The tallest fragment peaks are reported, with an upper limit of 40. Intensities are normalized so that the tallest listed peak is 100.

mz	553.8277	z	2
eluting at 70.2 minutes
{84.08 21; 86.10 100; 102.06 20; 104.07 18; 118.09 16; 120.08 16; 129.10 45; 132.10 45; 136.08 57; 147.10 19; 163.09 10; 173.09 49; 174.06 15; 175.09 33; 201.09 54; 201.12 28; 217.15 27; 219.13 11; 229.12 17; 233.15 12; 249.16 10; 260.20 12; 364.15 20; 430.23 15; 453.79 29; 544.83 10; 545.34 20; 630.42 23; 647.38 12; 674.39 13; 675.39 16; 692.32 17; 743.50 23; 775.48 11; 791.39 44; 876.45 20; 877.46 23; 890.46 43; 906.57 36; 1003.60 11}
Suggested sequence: AEYLEKLKL
Reliability: 99%
Chemical formula: C52H87N11O15 | Explained intensity: 49% | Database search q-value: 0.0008 | Residues the ladder does not order: A1-E2, E5-L7
Fragment annotation: immonium K-NH3 = 84.08; immonium L/I = 86.10; immonium E = 102.06; y1 = 132.10; immonium Y = 136.08; a2 = 173.09; b2 = 201.09; y2 = 260.20; b3 = 364.15; y7^2 = 453.79; precursor-H2O^2 = 544.83; y5 = 630.42; y6 = 743.50; y7 = 906.57

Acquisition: Sample source (organism): Homo sapiens. HLA class I peptides immunopurified from 1x10^9 cells with W6/32 antibody, eluted with 1% TFA, 5 kDa filtered; Reprosil C18-Aqua capillary column, 180 min 7-40% acetonitrile gradient, Q Exactive Plus data-dependent MS/MS. Conditions of this sample: strain: HMy2.C1R transfected with HLA-B*40:02; material: B lymphoblastoid cells; extract: HLA class I-bound peptides (W6/32 immunoaffinity, acid elution). Enzyme: none (no digestion step). The spectra were recorded with HCD fragmentation.